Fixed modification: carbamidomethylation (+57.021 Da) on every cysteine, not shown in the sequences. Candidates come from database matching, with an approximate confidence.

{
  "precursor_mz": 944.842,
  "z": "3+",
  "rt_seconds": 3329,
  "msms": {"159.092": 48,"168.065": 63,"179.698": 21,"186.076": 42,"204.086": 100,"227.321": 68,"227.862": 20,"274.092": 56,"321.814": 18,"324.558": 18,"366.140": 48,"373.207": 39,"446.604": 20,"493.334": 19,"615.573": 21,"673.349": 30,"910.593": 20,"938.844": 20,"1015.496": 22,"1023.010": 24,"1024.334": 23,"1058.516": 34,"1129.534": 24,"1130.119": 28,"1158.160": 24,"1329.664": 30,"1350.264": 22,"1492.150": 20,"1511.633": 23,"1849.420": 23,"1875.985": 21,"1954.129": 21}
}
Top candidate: GSSTWLTAFVLKVLSLAQEQVGGSPEK, about even, 60%
Measured neutral mass: 2831.504 Da
Fragment assignments:
- immonium W, 159.092
- y3, 373.207
- y7, 673.349
- precursor-H2O+++, 938.844
- y10, 1058.516
- y11, 1129.534
- b21++, 1130.119
- y13, 1329.664

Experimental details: Conditions of this sample: material: plasma. Enzyme: trypsin. Precursors were fragmented using HCD.